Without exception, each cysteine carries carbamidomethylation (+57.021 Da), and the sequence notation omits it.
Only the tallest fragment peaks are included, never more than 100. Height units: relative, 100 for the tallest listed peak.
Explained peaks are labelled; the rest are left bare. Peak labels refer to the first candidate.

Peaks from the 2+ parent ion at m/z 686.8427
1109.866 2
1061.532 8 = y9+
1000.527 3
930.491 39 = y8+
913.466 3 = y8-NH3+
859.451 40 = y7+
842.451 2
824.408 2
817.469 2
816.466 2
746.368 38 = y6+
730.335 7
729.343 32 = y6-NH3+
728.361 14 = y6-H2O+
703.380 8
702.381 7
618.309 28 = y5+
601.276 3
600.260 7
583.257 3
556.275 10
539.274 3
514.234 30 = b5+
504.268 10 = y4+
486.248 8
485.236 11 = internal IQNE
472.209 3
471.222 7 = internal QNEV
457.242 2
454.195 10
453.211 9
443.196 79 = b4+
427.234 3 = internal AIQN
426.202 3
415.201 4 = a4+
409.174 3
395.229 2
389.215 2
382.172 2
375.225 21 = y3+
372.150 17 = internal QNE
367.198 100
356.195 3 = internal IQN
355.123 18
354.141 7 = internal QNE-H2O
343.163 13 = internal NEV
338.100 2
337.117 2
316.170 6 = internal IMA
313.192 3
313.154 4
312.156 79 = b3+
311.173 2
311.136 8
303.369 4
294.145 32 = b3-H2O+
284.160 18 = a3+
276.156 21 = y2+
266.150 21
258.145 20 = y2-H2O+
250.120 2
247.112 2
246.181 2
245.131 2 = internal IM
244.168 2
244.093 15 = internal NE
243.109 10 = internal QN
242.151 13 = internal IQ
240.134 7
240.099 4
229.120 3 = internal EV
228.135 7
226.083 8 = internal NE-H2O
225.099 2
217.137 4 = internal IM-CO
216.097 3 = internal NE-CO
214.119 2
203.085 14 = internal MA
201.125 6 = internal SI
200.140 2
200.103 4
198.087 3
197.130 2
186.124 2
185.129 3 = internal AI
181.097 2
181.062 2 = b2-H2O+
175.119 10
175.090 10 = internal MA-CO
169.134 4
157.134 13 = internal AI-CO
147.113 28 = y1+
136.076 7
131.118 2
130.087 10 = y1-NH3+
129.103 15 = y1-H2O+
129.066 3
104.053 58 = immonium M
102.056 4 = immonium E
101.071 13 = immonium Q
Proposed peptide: [Gln->pyro-Glu]-QSIMAIQNEVEK
Estimated confidence: very high, 99%
Other candidates: n/a
Modifications: cyclisation to pyroglutamate on the N-terminus
Elemental formula: C58H97N15O21S
Mass error: +0.3 ppm
Share of listed intensity explained: 71%
Bonds covered: 9 of 11
Species: Felis catus

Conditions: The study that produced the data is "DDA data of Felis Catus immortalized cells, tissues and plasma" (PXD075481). The biological material was derived from Felis catus. Sample details: material: brain tissue; health: healthy. The proteins underwent trypsin digestion. Mass spectrometer Q Exactive HF, fragmentation HCD.